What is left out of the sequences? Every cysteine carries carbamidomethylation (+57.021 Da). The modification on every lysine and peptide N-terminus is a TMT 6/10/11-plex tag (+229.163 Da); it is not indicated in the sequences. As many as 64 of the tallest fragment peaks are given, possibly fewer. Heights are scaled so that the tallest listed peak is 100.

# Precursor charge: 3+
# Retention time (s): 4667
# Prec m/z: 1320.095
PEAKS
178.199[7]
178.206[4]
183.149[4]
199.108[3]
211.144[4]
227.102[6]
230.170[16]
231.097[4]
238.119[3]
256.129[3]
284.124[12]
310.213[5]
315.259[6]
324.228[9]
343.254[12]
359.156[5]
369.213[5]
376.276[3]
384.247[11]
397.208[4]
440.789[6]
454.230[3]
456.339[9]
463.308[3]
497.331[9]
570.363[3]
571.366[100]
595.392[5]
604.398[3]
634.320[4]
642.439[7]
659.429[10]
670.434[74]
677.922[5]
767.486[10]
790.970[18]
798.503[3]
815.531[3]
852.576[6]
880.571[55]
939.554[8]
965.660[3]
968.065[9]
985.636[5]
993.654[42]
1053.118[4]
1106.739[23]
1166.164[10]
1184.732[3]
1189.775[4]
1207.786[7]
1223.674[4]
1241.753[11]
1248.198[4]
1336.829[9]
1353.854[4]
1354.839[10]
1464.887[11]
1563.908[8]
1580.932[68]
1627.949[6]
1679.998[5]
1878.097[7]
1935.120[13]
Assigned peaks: int. PI-CO = 183.149, int. PT = 199.108, int. PI = 211.144, int. PE = 227.102, intact tag = 230.170, int. TE = 231.097, int. GPT-H2O = 238.119, int. GPT = 256.129, int. PEG = 284.124, int. VPI = 310.213, a1 = 315.259, int. PIL = 324.228, b1 = 343.254, int. TEQ = 359.156, int. LGPT = 369.213, y1 = 376.276, int. PEGL = 397.208, int. PEGLG = 454.230, b2 = 456.339, y2 = 463.308, b3 = 571.366, a4 = 642.439, y4 = 659.429, b4 = 670.434, y11++ = 677.922, b5 = 767.486, y13++ = 790.970, y5-NH3 = 798.503, y5 = 815.531, a6 = 852.576, b6 = 880.571, y16++ = 939.554, a7 = 965.660, y17++ = 968.065, y7 = 985.636, b7 = 993.654, y19++ = 1053.118, b8 = 1106.739, y21++ = 1166.164, y9 = 1184.732, b9-H2O = 1189.775, b9 = 1207.786, y10 = 1241.753, b10 = 1336.829, y11 = 1354.839, b11 = 1464.887, y13-NH3 = 1563.908, y13 = 1580.932, b12 = 1627.949, y14 = 1679.998, y16 = 1878.097, y17 = 1935.120
Proposed peptides:
- LLDVPILLTEQYPEGLGPTVPELGAQGIRPVSK, 99%
Modified residues: only the fixed ones | Formula: C176[13C]8H303N41[15N]2O52 | Species: Mus musculus | Observed mass: 3957.263 Da | Order taken from the database: P13-E14, G15-L16, P18-T19, P21-E22, A25-Q26, G27-I28, P30-V31

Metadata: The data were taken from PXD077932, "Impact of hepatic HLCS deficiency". The analysed material came from Mus musculus. Sample conditions: run type: fraction series; material: liver; genotype: Hlcs floxed; time: 24 h fasted; tmt mix: eGFP-injected control and iCre-injected Hlcs liver knockout; fraction: 11. Proteins were digested with trypsin. The mass spectrometer used was Orbitrap Fusion Lumos, with HCD as the fragmentation method.